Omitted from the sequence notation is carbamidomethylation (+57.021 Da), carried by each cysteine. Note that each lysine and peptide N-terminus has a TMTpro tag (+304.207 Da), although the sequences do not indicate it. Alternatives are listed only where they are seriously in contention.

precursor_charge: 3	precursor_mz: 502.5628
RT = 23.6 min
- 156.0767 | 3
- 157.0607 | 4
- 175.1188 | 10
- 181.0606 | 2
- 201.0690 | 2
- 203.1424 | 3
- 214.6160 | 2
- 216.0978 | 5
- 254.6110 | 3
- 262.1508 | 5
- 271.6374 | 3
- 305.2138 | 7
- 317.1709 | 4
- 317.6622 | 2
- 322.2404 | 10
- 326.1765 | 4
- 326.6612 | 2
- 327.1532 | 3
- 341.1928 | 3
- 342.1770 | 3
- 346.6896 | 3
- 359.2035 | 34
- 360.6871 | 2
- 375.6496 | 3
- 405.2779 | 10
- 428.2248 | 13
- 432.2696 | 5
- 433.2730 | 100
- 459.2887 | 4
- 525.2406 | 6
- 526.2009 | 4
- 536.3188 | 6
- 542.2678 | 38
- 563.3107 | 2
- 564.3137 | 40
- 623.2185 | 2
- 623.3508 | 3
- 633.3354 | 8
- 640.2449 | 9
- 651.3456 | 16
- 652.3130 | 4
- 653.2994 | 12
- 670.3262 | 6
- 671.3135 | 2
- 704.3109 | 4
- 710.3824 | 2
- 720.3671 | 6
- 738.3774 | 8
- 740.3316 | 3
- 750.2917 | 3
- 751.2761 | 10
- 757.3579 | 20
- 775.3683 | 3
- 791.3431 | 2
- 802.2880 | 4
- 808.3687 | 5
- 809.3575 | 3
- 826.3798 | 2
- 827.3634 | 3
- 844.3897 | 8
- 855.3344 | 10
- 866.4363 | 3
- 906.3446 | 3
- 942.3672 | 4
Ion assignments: 175.1188: y1 +R; 262.1508: y2 +S; 359.2035: y3 +P; 526.2009: y4 +S[Phospho]; 640.2449: y5 +N; 855.3344: y7 +SQ; 942.3672: y8 +S; 433.2730: b1 +Q; 564.3137: b2 +M; 651.3456: b3 +S; 738.3774: b4 +S; 866.4363: b5 +Q; 341.1928: y3-H2O; 342.1770: y3-NH3; 428.2248: y4-H3PO4; 214.6160: y4-H3PO4++; 542.2678: y5-H3PO4; 623.2185: y5-NH3; 271.6374: y5-H3PO4++; 670.3262: y6-H3PO4; 750.2917: y6-H2O; 751.2761: y6-NH3; 375.6496: y6-H2O++; 757.3579: y7-H3PO4; 844.3897: y8-H3PO4; 633.3354: b3-H2O; 720.3671: b4-H2O; 405.2779: a1; 536.3188: a2; 623.3508: a3; 710.3824: a4; 216.0978: internal SQ; 305.2138: cleaved tag
Top candidate: QMSSQNS[Phospho]PSR, confident
Chemical formula: C50[13C]7H98N17[15N]2O24PS
Cleavages seen: 9 of 9
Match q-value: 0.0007
Protein match: Nuclear receptor coactivator 1 (NCOA1, Q15788)
Position in protein: 563-572
Species: Homo sapiens
Measured neutral mass: 1504.667 Da
Order not shown by the fragments: none

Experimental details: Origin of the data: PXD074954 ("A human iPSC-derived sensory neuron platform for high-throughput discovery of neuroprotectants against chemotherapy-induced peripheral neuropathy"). The origin of the sample is Homo sapiens. The sample: run type: fraction series; extract: Fe-NTA phosphopeptide enrichment; fraction: 11. The digesting enzyme was trypsin. The fragmentation method was HCD, and the measurements were made on Orbitrap Ascend.